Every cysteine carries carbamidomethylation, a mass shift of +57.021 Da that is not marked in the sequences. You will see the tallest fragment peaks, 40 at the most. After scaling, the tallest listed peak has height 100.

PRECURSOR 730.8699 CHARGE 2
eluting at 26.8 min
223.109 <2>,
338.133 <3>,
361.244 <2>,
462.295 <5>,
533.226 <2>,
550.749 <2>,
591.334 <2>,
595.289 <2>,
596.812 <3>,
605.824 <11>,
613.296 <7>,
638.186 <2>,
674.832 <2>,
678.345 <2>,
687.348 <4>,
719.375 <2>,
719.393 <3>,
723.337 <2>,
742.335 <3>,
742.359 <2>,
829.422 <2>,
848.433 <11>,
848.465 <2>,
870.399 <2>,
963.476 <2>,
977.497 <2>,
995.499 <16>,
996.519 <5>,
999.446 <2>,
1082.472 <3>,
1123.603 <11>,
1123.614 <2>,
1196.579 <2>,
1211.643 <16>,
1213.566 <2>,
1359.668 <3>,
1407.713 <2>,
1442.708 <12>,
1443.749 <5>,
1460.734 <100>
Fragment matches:
y(3) 361.24
y(4) 462.30
y(5) 591.33
y(6) 719.39
y(7) 848.43
y(8) 995.50
y(9) 1123.60
y(10) 2+ 605.82
y(11) 2+ 687.35
b(3) 338.13
b(5) 613.30
b(6) 742.34
b(7) 870.40
b(8) 999.45
b(9) 2+ 550.75
b(10) 1213.57
y(8)-H2O 977.50
y(10)-H2O 2+ 596.81
y(11)-H2O 2+ 678.35
b(5)-H2O 595.29
b(9)-H2O 1082.47
a(2) 223.11
Shortlist: {"SYSKFEQETLTK": "99%"}
Modifications: none | Molecular formula: C65H101N15O23 | Precursor error: +3.9 ppm | Intensity explained: 38% | Bonds covered: 10 of 11 | Observed mass: 1459.725 Da | Order not fixed by the main ion series: T11-K12

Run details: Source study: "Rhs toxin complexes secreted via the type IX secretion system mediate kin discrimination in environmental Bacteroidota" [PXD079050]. Species: Chryseobacterium nematophagum. Conditions of this sample: material: culture supernatant (secreted proteins); genotype: wild type; time: overnight culture; extract: TCA precipitation. The proteins had been digested by trypsin. Instrument | timsTOF HT.